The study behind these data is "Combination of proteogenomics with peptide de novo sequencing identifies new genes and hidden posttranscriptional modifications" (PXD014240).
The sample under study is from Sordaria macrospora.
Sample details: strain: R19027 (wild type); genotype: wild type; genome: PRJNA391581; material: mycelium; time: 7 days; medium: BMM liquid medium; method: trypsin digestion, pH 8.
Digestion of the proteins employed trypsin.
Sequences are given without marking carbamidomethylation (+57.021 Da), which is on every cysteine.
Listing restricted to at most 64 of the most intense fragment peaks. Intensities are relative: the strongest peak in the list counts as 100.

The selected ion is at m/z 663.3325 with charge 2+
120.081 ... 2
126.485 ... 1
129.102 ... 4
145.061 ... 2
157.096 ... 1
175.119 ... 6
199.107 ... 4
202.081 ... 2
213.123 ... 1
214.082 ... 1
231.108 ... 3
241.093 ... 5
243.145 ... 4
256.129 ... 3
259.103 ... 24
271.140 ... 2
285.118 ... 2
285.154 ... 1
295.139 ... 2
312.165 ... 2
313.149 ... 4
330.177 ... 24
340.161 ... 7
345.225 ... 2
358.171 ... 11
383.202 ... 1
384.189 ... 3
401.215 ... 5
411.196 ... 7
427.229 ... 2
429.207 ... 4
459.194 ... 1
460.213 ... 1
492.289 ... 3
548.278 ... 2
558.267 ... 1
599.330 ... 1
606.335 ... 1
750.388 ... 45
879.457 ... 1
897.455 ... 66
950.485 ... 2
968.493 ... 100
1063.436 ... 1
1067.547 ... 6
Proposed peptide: SGGGVAFSGNFAVR
Conf.: 0.99
Formula: C58H88N18O18 | Mass error: -1.5 ppm | Matched intensity: 88% | Source protein: Polymer-forming cytoskeletal protein (SMACR_00158, A0A8S8ZL50) | Residues: 65-78 | Neutral mass: 1324.650 Da | Stretches of unproven order: S1-G2, S8-G9, A12-V13
Annotated peaks:
120.081 ... 2 <Imm-F>
126.485 ... 1 <unassigned>
129.102 ... 4 <int. GV-28>
145.061 ... 2 <b2>
157.096 ... 1 <int. GV>
175.119 ... 6 <y1>
199.107 ... 4 <unassigned>
202.081 ... 2 <b3>
213.123 ... 1 <unassigned>
214.082 ... 1 <unassigned>
231.108 ... 3 <a4>
241.093 ... 5 <b4-18>
243.145 ... 4 <unassigned>
256.129 ... 3 <unassigned>
259.103 ... 24 <b4>
271.140 ... 2 <int. GGGV>
285.118 ... 2 <unassigned>
285.154 ... 1 <int. GGVA>
295.139 ... 2 <unassigned>
312.165 ... 2 <unassigned>
313.149 ... 4 <unassigned>
330.177 ... 24 <a5>
340.161 ... 7 <b5-18>
345.225 ... 2 <y3>
358.171 ... 11 <b5>
383.202 ... 1 <unassigned>
384.189 ... 3 <unassigned>
401.215 ... 5 <a6>
411.196 ... 7 <b6-18>
427.229 ... 2 <unassigned>
429.207 ... 4 <b6>
459.194 ... 1 <unassigned>
460.213 ... 1 <unassigned>
492.289 ... 3 <y4>
548.278 ... 2 <unassigned>
558.267 ... 1 <b7-18>
599.330 ... 1 <unassigned>
606.335 ... 1 <y5>
750.388 ... 45 <y7>
879.457 ... 1 <unassigned>
897.455 ... 66 <y8>
950.485 ... 2 <y9-18>
968.493 ... 100 <y9>
1063.436 ... 1 <unassigned>
1067.547 ... 6 <unassigned>